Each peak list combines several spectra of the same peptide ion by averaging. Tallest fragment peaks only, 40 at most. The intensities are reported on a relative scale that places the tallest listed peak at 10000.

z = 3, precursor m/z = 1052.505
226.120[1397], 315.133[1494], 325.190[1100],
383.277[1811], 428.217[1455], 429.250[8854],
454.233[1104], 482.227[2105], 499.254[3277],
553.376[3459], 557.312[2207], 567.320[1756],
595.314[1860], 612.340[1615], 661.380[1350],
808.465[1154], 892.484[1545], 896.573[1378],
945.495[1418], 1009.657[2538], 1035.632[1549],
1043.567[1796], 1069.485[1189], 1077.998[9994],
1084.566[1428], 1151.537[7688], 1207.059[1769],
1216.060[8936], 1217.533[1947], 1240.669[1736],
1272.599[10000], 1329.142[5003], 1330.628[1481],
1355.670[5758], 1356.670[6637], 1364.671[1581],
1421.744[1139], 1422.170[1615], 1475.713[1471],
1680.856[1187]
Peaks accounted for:
- 1355.670: y(11)
- 1680.856: y(14)
- 1475.713: b(14)
- 1356.670: y(11) iso1
Proposed peptides:
#1 IAATMDN(deam)AQKGEIMPN(deam)IPQMSAFWYAVR, uncertain

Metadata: The sample was prepared from Escherichia coli. The fragments were produced by HCD.